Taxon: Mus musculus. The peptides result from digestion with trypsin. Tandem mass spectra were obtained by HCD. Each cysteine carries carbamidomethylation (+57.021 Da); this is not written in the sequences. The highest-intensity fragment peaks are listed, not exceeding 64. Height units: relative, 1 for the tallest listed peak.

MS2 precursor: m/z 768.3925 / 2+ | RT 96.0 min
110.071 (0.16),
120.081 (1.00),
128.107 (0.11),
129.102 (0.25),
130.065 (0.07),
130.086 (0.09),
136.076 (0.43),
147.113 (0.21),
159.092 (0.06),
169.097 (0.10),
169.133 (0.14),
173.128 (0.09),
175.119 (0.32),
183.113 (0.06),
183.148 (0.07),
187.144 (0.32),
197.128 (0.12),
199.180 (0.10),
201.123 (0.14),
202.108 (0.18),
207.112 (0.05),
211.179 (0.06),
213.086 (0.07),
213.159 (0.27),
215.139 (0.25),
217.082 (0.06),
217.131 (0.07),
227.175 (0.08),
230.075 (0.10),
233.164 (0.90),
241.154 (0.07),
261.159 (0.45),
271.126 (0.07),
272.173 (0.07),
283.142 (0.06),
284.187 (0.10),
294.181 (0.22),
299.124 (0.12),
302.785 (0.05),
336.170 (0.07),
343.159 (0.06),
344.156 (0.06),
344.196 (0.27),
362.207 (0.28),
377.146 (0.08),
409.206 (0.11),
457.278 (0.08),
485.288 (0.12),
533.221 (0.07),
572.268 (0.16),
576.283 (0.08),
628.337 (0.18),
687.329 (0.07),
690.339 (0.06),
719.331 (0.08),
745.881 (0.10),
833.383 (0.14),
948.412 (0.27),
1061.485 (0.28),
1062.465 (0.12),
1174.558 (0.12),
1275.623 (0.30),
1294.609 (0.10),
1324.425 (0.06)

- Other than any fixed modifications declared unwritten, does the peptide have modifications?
  Modifications to report: none.

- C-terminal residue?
  Lysine, i.e. K.

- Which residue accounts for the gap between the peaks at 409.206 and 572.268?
  Gap 163.062: tyrosine (Y), residue mass 163.063.

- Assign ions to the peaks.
  120.081	Imm-F
129.102	y1-H2O
130.086	y1-NH3
136.076	Imm-Y
147.113	y1
187.144	int. IT-CO
197.128	int. IT-H2O
199.180	int. LI-CO
215.139	int. IT
227.175	int. LI
230.075	int. DN
233.164	a2
261.159	b2
294.181	y2
343.159	int. IDN
344.196	b3-H2O
362.207	b3
377.146	int. DNF
409.206	y3
457.278	b4-H2O
572.268	y4
719.331	y5
833.383	y6
948.412	y7
1061.485	y8
1174.558	y9
1275.623	y10

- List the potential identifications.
  FITLIDNFYDFK
Confidence: 0.99
Other candidates: nothing close

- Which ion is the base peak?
  Ion Imm-F is the peak at m/z 120.081: the immonium ion of phenylalanine.

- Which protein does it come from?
  AFG1-like ATPase (Afg1l, Q3V384), residues 390 to 401.

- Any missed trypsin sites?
  No missed cleavages.

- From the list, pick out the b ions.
  b2 and b3.